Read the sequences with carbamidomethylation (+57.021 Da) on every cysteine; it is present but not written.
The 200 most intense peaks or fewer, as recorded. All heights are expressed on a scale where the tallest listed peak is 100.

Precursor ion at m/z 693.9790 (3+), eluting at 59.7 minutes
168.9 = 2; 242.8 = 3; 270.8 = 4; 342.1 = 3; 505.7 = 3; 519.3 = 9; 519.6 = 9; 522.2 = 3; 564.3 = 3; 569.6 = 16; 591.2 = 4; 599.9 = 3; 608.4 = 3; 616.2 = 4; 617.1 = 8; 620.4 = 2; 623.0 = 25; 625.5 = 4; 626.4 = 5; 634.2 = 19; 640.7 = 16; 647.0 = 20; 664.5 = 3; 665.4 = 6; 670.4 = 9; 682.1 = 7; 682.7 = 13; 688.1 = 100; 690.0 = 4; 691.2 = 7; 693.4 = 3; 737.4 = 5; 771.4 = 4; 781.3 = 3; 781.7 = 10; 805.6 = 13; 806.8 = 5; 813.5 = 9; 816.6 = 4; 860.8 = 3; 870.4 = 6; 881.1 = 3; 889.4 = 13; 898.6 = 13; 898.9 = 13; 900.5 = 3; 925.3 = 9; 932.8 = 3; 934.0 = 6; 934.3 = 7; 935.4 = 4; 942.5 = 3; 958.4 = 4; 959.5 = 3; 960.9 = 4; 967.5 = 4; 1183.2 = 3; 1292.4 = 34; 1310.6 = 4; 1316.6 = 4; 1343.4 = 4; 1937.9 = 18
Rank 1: AAAAGEHYEHTEMYPGFAK - 99%
Matched intensity: 62%
Bond coverage: 14 of 18
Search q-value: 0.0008
Protein's organism: Desulfonema magnum
Fragment assignments:
519.3	y5
519.6	b10^2
522.2	y9^2
569.6	b11^2
608.4	b7
623.0	y16^3
625.5	b12-18^2
634.2	b12^2
647.0	y17^3 or y11-17^2
665.4	y6-17
670.4	y18^3
682.7	y6
688.1	parent-18^3
771.4	b8
781.7	b14^2
805.6	y13^2
813.5	y7
889.4	y15-18^2
898.6	y15^2
900.5	b9
934.3	y16^2
942.5	y8
967.5	b18^2
1937.9	y17

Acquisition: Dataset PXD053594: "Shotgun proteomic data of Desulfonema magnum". organism=Desulfonema magnum str. Montpellier. Protein cleavage by trypsin. Mass spectrometer used: Bruker Daltonics amaZon series. Fragment tolerance: 0.5 m/z.